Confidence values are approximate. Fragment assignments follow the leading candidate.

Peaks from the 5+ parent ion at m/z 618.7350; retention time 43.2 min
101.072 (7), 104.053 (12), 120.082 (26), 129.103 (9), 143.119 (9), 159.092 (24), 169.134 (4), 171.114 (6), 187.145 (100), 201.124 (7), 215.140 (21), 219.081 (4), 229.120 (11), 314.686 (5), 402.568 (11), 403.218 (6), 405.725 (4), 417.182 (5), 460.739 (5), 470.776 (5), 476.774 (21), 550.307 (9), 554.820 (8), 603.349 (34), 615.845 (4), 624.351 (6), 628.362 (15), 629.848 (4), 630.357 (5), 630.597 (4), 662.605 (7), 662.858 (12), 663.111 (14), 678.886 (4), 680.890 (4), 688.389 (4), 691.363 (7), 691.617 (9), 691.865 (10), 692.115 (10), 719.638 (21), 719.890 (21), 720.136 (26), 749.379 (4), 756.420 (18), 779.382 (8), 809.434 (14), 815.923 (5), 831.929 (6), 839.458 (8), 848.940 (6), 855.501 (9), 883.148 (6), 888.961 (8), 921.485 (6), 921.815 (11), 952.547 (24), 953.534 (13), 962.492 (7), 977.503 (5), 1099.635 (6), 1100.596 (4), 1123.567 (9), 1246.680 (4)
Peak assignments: {"y3 +PMR": 403.218, "y5 +PK": 628.362, "y5++": 314.686, "y7 +GA": 756.420, "y8 +V": 855.501, "y9 +P": 952.547, "y9++": 476.774, "y10++ +F": 550.307, "y11 +F": 1246.680, "y15++": 831.929, "y24+++": 839.458, "y25+++ +M": 883.148, "y26+++ +D": 921.485, "b2 +TI": 215.140, "a2": 187.145, "int. LG-CO": 143.119, "int. LG": 171.114, "int. LD-CO": 201.124, "int. LD": 229.120, "int. LDMG": 417.182, "Imm-M": 104.053, "Imm-F": 120.082, "y26+++ isotope": 921.815}
Candidate: TILDMGGAEKLLGKGDMLFFPVGAPKPMR (90%)
Modifications: none | Elemental formula: C140H229N35O37S3 | Mass error: +3.6 ppm | Intensity explained: 48% | Cleavages seen: 12 of 28 | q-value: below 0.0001 | Neutral mass: 3088.639 Da | Order not fixed by the main ion series: T1-I2, G6-K14, G15-L18, G23-A24, P25-K26, P27-R29

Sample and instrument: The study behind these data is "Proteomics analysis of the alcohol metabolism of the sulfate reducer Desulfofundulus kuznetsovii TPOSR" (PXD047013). The sample material stems from Desulfofundulus sp. TPOSR. Conditions of this sample: strain: TPOSR (DSM 110707); genome: GCF_011393055.1; material: cells; treatment: lactate (20 mM) as electron donor; time: mid-exponential phase. The proteins underwent trypsin digestion. The peptide ions were fragmented by HCD; the mass spectrometer was Orbitrap Exploris 480.